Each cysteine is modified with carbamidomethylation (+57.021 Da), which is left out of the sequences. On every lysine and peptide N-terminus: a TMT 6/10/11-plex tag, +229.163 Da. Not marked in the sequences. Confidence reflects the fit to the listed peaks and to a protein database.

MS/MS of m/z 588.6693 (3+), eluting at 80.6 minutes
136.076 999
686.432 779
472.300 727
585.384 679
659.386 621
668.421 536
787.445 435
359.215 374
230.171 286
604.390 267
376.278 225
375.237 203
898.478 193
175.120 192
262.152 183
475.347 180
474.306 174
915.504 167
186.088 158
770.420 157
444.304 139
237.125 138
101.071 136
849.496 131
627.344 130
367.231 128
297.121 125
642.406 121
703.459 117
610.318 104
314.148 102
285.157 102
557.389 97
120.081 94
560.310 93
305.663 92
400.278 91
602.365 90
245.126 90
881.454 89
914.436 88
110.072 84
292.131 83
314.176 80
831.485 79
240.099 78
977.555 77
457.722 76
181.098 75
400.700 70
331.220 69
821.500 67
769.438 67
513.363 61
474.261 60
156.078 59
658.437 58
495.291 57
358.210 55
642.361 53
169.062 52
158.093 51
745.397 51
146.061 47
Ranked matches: {"ELITYQQGQVISR": "99%"}
PTMs: only the fixed ones | Precursor error: +4.5 ppm | Intensity explained: 74% | Backbone bonds with an ion: 12 of 12 | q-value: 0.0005 | Protein: Cupin 2 conserved barrel domain protein (Dhaf_1128, B8FZW4) | Location: 18-30 | Measured neutral mass: 1762.986 Da | Residues the ladder does not order: none
Assignments: immonium Q 101.071; immonium Y 136.076; y1-NH3 158.093; y1 175.120; int QG 186.088; whole tag 230.171; y2-NH3 245.126; y2 262.152; int GQV 285.157; int YQ 292.131; int QQG 314.148; a1 331.220; y3-NH3 358.210; b1 359.215; y3 375.237; a2 444.304; b2 472.300; y4 474.306; a3 557.389; b3 585.384; y5 602.365; y6-NH3 642.361; a4 658.437; y6 659.386; b4-H2O 668.421; b4 686.432; y7-H2O 769.438; y7-NH3 770.420; y7 787.445; a5 821.500; b5-H2O 831.485; b5 849.496; y8-NH3 898.478; y8 915.504; b6 977.555

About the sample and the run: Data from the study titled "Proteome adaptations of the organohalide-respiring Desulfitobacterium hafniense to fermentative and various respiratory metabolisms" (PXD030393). The sample was prepared from Desulfitobacterium hafniense DCB-2. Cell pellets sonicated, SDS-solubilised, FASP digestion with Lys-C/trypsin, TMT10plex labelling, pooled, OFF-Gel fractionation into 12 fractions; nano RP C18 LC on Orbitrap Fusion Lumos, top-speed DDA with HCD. Sample details: strain: DCB-2; material: cells; extract: OFF-Gel peptide fraction; fraction: 05. Digestion protease: trypsin. MS2 spectra: HCD, acquired on Orbitrap Fusion Lumos.